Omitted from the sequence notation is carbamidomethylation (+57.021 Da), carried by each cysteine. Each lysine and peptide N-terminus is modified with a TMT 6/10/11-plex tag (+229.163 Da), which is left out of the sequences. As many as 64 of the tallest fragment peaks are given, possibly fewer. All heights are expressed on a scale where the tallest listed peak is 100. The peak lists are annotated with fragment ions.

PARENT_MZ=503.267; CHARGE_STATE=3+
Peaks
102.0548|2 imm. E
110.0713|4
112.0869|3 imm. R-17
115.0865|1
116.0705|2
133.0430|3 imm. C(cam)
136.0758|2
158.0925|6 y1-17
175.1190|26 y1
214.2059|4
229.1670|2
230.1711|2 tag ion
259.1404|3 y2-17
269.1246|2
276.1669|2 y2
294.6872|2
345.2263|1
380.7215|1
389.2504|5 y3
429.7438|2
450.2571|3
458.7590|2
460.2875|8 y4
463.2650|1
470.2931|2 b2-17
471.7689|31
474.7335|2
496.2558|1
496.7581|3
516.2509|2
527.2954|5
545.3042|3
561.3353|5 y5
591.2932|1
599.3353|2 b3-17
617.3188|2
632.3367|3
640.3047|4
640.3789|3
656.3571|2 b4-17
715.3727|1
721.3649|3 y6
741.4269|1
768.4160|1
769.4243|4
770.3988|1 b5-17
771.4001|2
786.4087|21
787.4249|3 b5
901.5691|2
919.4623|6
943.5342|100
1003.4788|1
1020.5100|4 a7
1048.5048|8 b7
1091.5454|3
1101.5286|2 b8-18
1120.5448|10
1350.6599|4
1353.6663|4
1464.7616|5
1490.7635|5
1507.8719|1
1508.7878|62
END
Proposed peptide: RTEGNCTALTR (confident)
Modified residues: only the fixed ones | Chemical formula: C57[13C]4H107N20[15N]O21S | Monoisotopic mass: 1506.7776 Da | Share of listed intensity explained: 22% | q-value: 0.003 | Observed mass: 1506.779 Da | Peptide ends: one end was not made by the enzyme | Order taken from the database: R1-N5

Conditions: The material is from Homo sapiens. Sample details: material: esophageal biopsy; multiplexed: Barrett's esophagus, paired adjacent normal and non-Barrett's control biopsies. The proteins had been digested by trypsin. Spectrometer: Q Exactive HF-X. Processing: isotope clusters collapsed and converted to charge 1; other peaks left as measured.